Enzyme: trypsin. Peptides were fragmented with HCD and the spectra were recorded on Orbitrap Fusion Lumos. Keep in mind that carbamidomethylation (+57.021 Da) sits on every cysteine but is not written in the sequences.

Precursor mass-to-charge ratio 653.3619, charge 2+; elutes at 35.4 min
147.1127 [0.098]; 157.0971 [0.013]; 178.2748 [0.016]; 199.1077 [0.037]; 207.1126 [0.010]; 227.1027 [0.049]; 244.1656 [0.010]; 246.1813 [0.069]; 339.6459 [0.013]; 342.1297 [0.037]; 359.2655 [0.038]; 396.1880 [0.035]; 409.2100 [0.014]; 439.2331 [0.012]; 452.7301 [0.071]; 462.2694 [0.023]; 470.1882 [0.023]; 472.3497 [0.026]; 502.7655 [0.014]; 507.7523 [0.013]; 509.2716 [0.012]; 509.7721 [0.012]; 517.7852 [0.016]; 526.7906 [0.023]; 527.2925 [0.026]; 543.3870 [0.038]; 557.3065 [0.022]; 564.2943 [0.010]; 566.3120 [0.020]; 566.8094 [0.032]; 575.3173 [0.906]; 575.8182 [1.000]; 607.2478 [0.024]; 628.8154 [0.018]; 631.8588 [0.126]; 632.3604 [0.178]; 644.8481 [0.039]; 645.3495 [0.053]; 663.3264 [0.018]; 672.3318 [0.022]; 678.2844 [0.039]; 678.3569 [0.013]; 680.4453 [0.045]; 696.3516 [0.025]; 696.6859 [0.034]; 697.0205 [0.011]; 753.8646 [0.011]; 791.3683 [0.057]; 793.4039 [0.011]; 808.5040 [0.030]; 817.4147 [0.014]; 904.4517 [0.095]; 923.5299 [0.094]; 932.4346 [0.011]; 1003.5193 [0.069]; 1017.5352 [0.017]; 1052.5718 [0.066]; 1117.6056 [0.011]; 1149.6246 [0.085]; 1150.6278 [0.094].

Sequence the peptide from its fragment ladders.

The 2+ precursor ion, m/z 653.3619, has neutral mass 1304.709 Da.

Beginning at water plus a proton (19.018), read the y ions from the C-terminus:
y1 147.1127: +128.0949 = K
y2 246.1813: +99.0686 = V
y3 359.2655: +113.0842 = L/I
y4 472.3497: +113.0842 = L/I
y5 543.3870: +71.0373 = A
y6 680.4453: +137.0583 = H
y7 808.5040: +128.0587 = Q
y8 923.5299: +115.0259 = D
y9 1052.5718: +129.0419 = E
y10 1149.6246: +97.0528 = P
End of the y ladder to MH+: 156.09 = tentatively R, or G + V, order unknown

The steps fix <gap 156.09>PEDQHALLVK, where a mass stands for residues that they leave open. I and L are not distinguished.

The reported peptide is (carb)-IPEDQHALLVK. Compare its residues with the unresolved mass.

- (carb)-I: calculated 156.090, observed 156.09
Peptide mass: 1304.709 Da (calculated).

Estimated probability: 0.90
Fragment matches:
y10++ 13C	575.82
y10++	575.32
y1	147.11
y10 13C	1150.63
y8	923.53
y10	1149.62
y2	246.18
y9	1052.57
precursor-NH3++ 13C	645.35
PE internal	227.10
y6	680.45
PEDQHA internal	678.28
precursor-NH3++	644.85
y3	359.27
y5	543.39
PE-CO internal	199.11
PED internal	342.13
y10-NH3++	566.81
y7	808.50
y9++ 13C	527.29
y4	472.35
PEDQH internal	607.25
y9++	526.79
y8++	462.27
PEDQ internal	470.19
y10-H2O++	566.31
y9-H2O++	517.79
b1	157.10